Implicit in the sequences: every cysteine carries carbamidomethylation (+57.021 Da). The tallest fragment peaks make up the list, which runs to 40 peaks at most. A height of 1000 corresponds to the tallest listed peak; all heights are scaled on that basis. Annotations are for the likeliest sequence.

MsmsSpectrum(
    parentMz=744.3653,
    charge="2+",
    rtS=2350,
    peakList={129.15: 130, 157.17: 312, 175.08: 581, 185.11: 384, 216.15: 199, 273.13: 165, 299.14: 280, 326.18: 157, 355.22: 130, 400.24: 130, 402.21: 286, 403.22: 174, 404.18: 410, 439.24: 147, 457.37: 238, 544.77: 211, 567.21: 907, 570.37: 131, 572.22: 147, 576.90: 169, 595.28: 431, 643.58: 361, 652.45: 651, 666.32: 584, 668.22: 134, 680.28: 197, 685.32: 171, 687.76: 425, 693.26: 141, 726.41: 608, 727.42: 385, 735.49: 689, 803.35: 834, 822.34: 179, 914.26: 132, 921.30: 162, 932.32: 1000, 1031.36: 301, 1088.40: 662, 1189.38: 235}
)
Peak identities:
175.08 y1 +R
404.18 y4 +GGD
567.21 y5 +Y
666.32 y6 +V
803.35 y7 +H
402.21 y7++
932.32 y8 +E
1031.36 y9 +V
1088.40 y10 +G
544.77 y10++
1189.38 y11 +T
595.28 y11++
652.45 y12++ +N
687.76 y13++ +A
185.11 b2 +LA
299.14 b3 +N
400.24 b4 +T
457.37 b5 +G
685.32 b7 +VE
822.34 b8 +H
921.30 b9 +V
273.13 y2-NH3
439.24 b5-H2O
668.22 b7-NH3
157.17 a2
735.49 precursor-H2O++
Best candidate: LANTGVEHVYGGDR
Certainty: high
Could also be: none
Modifications: none
Formula: C63H98N20O22
Monoisotopic mass: 1486.7165 Da
Matched intensity: 77%
Bond coverage: 11 of 13
Order taken from the database: G11-D13

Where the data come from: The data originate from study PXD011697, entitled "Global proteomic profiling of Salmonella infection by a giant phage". Sampled organism(s): Salmonella phage SPN3US. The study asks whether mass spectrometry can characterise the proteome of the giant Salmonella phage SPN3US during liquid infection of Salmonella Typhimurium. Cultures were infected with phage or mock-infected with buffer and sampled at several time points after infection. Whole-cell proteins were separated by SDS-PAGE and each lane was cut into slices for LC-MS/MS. Cleavage enzyme: trypsin. Source instrument: Orbitrap Fusion Lumos. Expect fragment mass errors of up to 0.5 m/z.